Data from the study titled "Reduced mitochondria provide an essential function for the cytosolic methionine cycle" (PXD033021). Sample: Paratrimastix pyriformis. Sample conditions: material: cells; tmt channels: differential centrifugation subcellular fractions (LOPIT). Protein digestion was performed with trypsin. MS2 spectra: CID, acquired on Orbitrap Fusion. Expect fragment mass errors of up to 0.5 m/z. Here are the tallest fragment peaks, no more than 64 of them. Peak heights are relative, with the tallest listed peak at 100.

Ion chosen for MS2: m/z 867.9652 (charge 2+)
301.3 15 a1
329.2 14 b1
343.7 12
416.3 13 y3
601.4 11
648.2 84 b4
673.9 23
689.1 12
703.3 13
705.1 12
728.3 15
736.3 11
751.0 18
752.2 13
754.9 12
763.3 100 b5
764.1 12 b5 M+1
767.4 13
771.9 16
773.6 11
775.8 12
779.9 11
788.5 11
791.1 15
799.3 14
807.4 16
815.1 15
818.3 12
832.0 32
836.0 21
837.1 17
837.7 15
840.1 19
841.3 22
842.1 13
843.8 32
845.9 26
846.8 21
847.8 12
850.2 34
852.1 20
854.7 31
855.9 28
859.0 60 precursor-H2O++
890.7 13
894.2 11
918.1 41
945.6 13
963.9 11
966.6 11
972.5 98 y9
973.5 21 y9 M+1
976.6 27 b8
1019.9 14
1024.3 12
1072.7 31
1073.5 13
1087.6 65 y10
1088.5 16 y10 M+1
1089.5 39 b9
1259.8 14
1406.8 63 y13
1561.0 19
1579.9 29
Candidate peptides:
1. [TMT6plex]-VGFN[Deamidated]DVGGLTEQLR (98%)
Modified residues: a TMT 6/10/11-plex tag on the N-terminus and deamidation on N4; Monoisotopic mass: 1733.9151 Da; Precursor mass error: +0.4 ppm; Backbone bonds with an ion: 6 of 13; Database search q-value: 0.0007; Source protein: 26S proteasome regulatory subunit S10B B (PAPYR_4116, A0ABQ8UMN2); Residues: 130-143; Observed mass: 1733.916 Da